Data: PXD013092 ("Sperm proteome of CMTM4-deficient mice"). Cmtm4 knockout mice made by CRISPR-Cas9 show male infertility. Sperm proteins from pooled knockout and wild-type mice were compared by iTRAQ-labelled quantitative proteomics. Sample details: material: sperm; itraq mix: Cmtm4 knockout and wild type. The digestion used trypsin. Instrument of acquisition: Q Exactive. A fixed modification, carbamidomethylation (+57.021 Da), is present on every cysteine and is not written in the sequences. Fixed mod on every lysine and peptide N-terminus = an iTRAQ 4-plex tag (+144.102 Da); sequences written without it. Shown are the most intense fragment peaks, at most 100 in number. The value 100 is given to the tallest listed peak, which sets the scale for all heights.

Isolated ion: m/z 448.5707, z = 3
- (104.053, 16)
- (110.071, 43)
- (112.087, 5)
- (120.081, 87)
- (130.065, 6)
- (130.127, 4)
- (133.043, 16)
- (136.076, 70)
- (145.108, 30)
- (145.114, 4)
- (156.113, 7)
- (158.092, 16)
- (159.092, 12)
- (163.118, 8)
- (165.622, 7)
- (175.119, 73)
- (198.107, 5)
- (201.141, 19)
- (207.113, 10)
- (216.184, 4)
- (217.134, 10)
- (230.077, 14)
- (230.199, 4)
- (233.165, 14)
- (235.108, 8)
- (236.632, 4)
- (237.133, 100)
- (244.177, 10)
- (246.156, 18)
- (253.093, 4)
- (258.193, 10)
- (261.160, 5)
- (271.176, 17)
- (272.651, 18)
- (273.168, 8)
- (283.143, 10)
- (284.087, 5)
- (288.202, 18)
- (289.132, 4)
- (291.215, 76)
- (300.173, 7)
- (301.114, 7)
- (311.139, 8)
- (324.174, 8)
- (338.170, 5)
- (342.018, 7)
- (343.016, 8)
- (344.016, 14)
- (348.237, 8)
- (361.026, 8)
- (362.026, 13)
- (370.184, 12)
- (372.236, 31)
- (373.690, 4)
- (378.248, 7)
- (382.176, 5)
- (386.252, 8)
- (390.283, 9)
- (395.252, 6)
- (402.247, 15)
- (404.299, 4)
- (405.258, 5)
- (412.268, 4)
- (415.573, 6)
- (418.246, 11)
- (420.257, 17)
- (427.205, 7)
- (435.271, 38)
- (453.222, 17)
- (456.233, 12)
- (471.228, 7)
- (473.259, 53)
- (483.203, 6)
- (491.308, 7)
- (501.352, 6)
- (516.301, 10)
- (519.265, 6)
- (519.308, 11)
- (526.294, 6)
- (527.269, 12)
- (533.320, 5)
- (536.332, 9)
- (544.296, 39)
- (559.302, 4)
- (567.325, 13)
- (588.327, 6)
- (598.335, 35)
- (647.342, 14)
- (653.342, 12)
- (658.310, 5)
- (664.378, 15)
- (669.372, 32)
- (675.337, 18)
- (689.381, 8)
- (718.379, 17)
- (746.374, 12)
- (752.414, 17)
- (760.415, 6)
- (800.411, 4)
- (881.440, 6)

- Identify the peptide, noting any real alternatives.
  RGDAMAYFLR (prob. 0.99)

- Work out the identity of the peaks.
  175.119 (y1), 288.202 (y2), 435.271 (y3), 598.335 (y4), 669.372 (y5), 800.411 (y6), 473.259 (b3), 237.133 (b3++), 544.296 (b4), 272.651 (b4++), 675.337 (b5), 338.170 (b5++), 746.374 (b6), 373.690 (b6++), 158.092 (y1-NH3), 271.176 (y2-NH3), 418.246 (y3-NH3), 456.233 (b3-NH3), 527.269 (b4-NH3), 658.310 (b5-NH3), 516.301 (a4), 647.342 (a5), 718.379 (a6), 207.113 (internal-AY-CO), 233.165 (internal-FL-CO), 235.108 (internal-AY), 261.160 (internal-FL), 283.143 (internal-YF-CO), 311.139 (internal-YF), 382.176 (internal-AYF), 104.053 (imm. M), 112.087 (imm. R-NH3), 120.081 (imm. F), 136.076 (imm. Y), 145.108 (cleaved tag)

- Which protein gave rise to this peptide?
  LRP2-binding protein (Lrp2bp, Q9D4C6), residues 55 to 64.